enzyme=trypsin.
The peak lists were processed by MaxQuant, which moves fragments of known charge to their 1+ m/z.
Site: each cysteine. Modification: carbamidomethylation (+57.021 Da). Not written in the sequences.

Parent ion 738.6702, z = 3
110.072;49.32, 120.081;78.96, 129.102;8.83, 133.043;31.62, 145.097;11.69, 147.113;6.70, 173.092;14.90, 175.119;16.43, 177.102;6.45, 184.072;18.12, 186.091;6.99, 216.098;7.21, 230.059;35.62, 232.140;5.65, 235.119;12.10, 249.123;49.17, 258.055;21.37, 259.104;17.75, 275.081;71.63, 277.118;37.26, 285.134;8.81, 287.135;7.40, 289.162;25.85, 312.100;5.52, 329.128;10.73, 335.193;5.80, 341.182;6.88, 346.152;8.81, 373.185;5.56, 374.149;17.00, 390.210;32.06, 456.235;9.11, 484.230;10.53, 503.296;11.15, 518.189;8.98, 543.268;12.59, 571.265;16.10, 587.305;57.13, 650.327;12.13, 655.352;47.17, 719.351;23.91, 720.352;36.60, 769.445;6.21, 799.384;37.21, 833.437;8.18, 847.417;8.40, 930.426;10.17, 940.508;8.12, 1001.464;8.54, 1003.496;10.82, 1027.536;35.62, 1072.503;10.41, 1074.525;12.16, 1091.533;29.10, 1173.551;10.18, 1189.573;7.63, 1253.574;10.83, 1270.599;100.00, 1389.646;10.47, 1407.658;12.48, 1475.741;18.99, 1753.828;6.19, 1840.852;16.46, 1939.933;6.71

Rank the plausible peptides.
CNVSGAAFHPTAAMPDHFQR - 99%

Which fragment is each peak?
175.12 -> y1 +R; 587.31 -> y4 +HFQ; 799.38 -> y6 +PD; 930.43 -> y7 +M; 1001.46 -> y8 +A; 1072.50 -> y9 +A; 1173.55 -> y10 +T; 1270.60 -> y11 +P; 1407.66 -> y12 +H; 1753.83 -> y16; 1840.85 -> y17 +S; 1939.93 -> y18 +V; 275.08 -> b2 +CN; 374.15 -> b3 +V; 1253.57 -> y11-NH3; 1389.65 -> y12-H2O; 258.06 -> b2-NH3; 133.04 -> a1; 346.15 -> a3; 145.10 -> int(TA-CO); 173.09 -> int(TA); 216.10 -> int(SGA); 235.12 -> int(HP); 285.13 -> int(FH); 287.14 -> int(SGAA); 341.18 -> int(PTAA); 110.07 -> imm. H; 120.08 -> imm. F

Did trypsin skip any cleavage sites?
No, none.

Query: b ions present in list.
b2 and b3.